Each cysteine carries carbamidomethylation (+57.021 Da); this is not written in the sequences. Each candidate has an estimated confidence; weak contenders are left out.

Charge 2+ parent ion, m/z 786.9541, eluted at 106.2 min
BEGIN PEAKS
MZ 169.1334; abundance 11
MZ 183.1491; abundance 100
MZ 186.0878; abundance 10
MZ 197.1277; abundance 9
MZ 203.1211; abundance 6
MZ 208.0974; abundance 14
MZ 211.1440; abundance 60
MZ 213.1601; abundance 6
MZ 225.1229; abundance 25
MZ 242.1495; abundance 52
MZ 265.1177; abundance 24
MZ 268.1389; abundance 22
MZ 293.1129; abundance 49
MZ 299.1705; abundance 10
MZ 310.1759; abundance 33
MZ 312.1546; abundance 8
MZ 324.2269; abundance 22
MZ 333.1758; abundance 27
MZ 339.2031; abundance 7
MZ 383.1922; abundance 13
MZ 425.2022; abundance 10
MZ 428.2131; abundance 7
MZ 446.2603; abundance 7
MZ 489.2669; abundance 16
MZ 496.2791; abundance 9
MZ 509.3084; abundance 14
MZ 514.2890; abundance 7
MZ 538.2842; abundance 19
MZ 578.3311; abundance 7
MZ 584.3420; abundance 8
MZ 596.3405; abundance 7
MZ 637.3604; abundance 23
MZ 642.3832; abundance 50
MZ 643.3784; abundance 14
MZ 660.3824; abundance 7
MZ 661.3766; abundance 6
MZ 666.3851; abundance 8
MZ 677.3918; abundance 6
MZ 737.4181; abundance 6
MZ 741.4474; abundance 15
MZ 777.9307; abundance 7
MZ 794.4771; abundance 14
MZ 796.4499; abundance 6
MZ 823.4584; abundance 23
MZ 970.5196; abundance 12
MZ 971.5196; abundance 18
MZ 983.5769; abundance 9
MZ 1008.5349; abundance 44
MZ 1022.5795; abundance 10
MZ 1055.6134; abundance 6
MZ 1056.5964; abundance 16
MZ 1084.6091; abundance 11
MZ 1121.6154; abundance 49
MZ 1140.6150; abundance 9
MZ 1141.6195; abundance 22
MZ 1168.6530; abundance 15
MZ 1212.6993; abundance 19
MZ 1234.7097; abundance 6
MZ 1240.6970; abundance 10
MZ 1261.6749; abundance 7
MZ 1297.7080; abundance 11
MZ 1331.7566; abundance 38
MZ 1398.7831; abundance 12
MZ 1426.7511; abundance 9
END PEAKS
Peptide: LQPILGQSVVLDYK (0.99)
Modifications: none; Formula: C73H121N17O21; Theoretical neutral mass: 1571.8923 Da; Matched intensity: 34%; Bond coverage: 9 of 13
Peak labels:
BEGIN PEAKS
MZ 169.1334; abundance 11; ion n/a
MZ 183.1491; abundance 100; ion n/a
MZ 186.0878; abundance 10; ion n/a
MZ 197.1277; abundance 9; ion n/a
MZ 203.1211; abundance 6; ion n/a
MZ 208.0974; abundance 14; ion n/a
MZ 211.1440; abundance 60; ion n/a
MZ 213.1601; abundance 6; ion n/a
MZ 225.1229; abundance 25; ion b2-17
MZ 242.1495; abundance 52; ion b2
MZ 265.1177; abundance 24; ion n/a
MZ 268.1389; abundance 22; ion n/a
MZ 293.1129; abundance 49; ion n/a
MZ 299.1705; abundance 10; ion int LGQ
MZ 310.1759; abundance 33; ion y2
MZ 312.1546; abundance 8; ion n/a
MZ 324.2269; abundance 22; ion int PIL
MZ 333.1758; abundance 27; ion n/a
MZ 339.2031; abundance 7; ion b3
MZ 383.1922; abundance 13; ion n/a
MZ 425.2022; abundance 10; ion y3
MZ 428.2131; abundance 7; ion n/a
MZ 446.2603; abundance 7; ion n/a
MZ 489.2669; abundance 16; ion n/a
MZ 496.2791; abundance 9; ion n/a
MZ 509.3084; abundance 14; ion int PILGQ
MZ 514.2890; abundance 7; ion n/a
MZ 538.2842; abundance 19; ion y4
MZ 578.3311; abundance 7; ion n/a
MZ 584.3420; abundance 8; ion n/a
MZ 596.3405; abundance 7; ion int PILGQS
MZ 637.3604; abundance 23; ion y5
MZ 642.3832; abundance 50; ion n/a
MZ 643.3784; abundance 14; ion n/a
MZ 660.3824; abundance 7; ion n/a
MZ 661.3766; abundance 6; ion n/a
MZ 666.3851; abundance 8; ion y12(2+)
MZ 677.3918; abundance 6; ion n/a
MZ 737.4181; abundance 6; ion n/a
MZ 741.4474; abundance 15; ion n/a
MZ 777.9307; abundance 7; ion n/a
MZ 794.4771; abundance 14; ion n/a
MZ 796.4499; abundance 6; ion n/a
MZ 823.4584; abundance 23; ion y7
MZ 970.5196; abundance 12; ion n/a
MZ 971.5196; abundance 18; ion n/a
MZ 983.5769; abundance 9; ion n/a
MZ 1008.5349; abundance 44; ion y9
MZ 1022.5795; abundance 10; ion n/a
MZ 1055.6134; abundance 6; ion n/a
MZ 1056.5964; abundance 16; ion n/a
MZ 1084.6091; abundance 11; ion n/a
MZ 1121.6154; abundance 49; ion y10
MZ 1140.6150; abundance 9; ion n/a
MZ 1141.6195; abundance 22; ion n/a
MZ 1168.6530; abundance 15; ion n/a
MZ 1212.6993; abundance 19; ion n/a
MZ 1234.7097; abundance 6; ion y11
MZ 1240.6970; abundance 10; ion n/a
MZ 1261.6749; abundance 7; ion n/a
MZ 1297.7080; abundance 11; ion n/a
MZ 1331.7566; abundance 38; ion y12
MZ 1398.7831; abundance 12; ion n/a
MZ 1426.7511; abundance 9; ion n/a
END PEAKS
Another precursor seems to contribute: YEIGQEIVPVDALK (2+, m/z 787.43): 293.1129 b2 | 446.2603 y4 | 642.3832 y6 | 741.4474 y7 | 983.5769 y9 | 1168.6530 y11

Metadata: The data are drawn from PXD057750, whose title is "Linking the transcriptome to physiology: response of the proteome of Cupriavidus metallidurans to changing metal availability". This sample is of Cupriavidus metallidurans CH34 origin. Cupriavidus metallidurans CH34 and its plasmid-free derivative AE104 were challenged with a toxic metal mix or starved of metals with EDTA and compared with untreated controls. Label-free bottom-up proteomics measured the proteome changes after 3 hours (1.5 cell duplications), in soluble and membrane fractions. Conditions of this sample: medium: Tris-buffered mineral salt medium with sodium gluconate. Peptides were generated by digestion with trypsin. Recorded with HCD fragmentation (instrument: Orbitrap Exploris 480).